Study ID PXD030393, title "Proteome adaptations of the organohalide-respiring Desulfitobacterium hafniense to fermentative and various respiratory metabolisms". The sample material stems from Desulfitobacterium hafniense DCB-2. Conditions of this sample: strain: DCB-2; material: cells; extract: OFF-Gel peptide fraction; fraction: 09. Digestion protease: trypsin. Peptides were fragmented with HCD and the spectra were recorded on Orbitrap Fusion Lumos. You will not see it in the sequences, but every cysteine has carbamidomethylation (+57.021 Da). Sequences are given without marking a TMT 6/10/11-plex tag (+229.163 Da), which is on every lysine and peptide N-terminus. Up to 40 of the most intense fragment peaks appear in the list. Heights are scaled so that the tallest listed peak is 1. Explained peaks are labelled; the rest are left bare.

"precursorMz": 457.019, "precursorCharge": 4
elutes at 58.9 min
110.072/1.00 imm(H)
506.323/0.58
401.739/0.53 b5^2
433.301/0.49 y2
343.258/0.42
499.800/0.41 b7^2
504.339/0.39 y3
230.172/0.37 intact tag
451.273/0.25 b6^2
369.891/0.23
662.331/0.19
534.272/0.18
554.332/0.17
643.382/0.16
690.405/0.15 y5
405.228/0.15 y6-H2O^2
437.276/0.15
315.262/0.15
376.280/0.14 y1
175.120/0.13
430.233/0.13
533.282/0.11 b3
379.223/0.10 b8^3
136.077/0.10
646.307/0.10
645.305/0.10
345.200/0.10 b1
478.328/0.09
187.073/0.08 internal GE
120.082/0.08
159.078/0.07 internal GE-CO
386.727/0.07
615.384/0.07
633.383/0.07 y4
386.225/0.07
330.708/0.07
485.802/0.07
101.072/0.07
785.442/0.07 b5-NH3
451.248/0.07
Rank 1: DTSLRVPHGEAGK
How sure: almost certain
Cleavages seen: 10 of 12
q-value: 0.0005
Species: Desulfitobacterium hafniense
Precursor neutral mass: 1824.047 Da
Residues whose order the peaks leave open: T2-S3, L4-R5